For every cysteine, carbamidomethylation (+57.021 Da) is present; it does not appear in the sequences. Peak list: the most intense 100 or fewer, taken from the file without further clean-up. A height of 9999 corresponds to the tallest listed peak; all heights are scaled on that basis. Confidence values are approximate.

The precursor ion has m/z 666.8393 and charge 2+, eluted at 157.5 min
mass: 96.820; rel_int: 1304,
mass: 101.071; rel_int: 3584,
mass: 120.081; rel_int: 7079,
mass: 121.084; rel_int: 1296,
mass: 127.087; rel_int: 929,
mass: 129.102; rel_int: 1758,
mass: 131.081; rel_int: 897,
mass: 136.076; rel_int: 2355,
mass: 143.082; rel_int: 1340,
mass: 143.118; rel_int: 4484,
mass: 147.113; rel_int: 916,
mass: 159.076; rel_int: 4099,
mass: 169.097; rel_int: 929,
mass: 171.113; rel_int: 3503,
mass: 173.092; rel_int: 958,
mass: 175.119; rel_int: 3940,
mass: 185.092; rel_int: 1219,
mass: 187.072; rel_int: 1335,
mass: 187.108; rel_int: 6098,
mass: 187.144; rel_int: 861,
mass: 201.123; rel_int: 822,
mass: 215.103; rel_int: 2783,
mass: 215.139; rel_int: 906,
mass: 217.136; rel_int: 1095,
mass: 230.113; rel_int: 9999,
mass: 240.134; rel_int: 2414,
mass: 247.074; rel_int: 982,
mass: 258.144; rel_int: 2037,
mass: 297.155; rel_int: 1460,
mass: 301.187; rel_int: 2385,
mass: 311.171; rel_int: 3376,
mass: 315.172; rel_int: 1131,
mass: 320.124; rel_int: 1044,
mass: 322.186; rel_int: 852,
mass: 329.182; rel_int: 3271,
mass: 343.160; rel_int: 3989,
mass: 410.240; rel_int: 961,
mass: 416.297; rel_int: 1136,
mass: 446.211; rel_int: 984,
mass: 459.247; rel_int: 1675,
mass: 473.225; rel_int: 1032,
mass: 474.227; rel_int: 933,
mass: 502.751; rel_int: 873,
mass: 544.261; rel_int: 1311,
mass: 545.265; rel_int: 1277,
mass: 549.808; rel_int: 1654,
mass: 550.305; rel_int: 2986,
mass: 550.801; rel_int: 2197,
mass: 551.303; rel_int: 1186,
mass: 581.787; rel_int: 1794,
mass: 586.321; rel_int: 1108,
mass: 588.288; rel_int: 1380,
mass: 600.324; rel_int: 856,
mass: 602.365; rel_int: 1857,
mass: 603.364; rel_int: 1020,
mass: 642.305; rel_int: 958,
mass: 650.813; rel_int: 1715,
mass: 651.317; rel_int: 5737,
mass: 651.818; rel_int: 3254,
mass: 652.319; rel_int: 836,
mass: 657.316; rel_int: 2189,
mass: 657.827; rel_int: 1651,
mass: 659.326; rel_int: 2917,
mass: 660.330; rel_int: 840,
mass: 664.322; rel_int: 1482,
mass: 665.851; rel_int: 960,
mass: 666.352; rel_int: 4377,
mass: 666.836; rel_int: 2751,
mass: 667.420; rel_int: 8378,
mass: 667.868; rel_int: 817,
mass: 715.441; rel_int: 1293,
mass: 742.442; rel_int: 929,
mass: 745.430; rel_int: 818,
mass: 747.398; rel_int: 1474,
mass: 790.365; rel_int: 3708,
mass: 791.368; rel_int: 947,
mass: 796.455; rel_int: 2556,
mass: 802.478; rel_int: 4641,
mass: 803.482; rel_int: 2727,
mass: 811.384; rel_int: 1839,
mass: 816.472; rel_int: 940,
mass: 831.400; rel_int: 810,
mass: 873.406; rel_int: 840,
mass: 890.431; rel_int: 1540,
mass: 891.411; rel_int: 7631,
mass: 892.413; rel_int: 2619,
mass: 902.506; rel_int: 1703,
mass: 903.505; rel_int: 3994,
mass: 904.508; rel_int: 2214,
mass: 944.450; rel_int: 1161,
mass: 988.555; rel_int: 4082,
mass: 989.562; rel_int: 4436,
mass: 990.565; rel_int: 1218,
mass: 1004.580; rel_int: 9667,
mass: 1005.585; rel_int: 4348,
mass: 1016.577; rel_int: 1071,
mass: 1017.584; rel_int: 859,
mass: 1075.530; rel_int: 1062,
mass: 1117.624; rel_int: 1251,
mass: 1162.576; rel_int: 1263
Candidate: GLSALTMAEHFR (firm, 99%)
Formula: C58H93N17O17S; Explained intensity: 30%; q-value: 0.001; Measured neutral mass: 1331.664 Da
Explained peaks: 175.119 is y1, 322.186 is y2, 459.247 is y3, 588.288 is y4, 659.326 is y5, 790.365 is y6, 891.411 is y7, 446.211 is y7 2+, 502.751 is y8 2+, 1075.530 is y9, 1162.576 is y10, 581.787 is y10 2+, 171.113 is b2, 258.144 is b3, 329.182 is b4, 642.305 is y5-NH3, 873.406 is y7-H2O, 240.134 is b3-H2O, 311.171 is b4-H2O, 143.118 is a2, 301.187 is a4, 657.827 is prec-H2O 2+, 666.836 is prec 2+, 120.081 is imm(F), 121.084 is imm(F) iso1, 660.330 is y5 iso1, 791.368 is y6 iso1, 892.413 is y7 iso1

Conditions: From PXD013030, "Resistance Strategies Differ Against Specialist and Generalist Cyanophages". Conditions of this sample: organism: Synechococcus; treatment: uninfected. The digesting enzyme was trypsin. Acquisition: HCD on Q Exactive.